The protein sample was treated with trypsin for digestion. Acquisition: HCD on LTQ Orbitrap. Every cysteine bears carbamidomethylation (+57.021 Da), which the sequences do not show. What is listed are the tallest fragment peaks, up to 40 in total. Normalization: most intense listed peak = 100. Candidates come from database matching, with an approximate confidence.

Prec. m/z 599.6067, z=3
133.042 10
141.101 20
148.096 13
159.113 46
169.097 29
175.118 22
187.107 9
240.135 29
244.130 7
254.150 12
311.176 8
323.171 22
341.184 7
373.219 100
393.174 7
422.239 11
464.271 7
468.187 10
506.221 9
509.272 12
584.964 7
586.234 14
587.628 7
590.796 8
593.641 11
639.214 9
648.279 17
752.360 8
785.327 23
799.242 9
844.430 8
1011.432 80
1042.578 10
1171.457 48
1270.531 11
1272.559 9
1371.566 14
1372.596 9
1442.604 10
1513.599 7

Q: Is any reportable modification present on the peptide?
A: Yes, report dimethylation on the N-terminus.

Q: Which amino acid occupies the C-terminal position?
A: Arginine, i.e. R.

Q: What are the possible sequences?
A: [Dimethyl]-SAPAATVCPEHCDPTR (90%)

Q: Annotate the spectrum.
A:
373.219  y3
1011.432  y8
1171.457  y9
159.113  a2
240.135  internal APA
169.097  b2-H2O
785.327  y6
175.118  y1
648.279  y5
586.234  y9 2+
1371.566  y11
509.272  b6-H2O
1270.531  y10
133.042  C(cam) immonium
1442.604  y12
187.107  b2
506.221  y8 2+
244.130  internal AAT
341.184  internal PAAT
393.174  y6 2+

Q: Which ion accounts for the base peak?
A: mz=373.219; ion=y3; description=the last 3 residues (PTR), charge 1+

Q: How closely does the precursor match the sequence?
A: The calculated value is m/z 599.6067, and the resulting error is +0.1 ppm.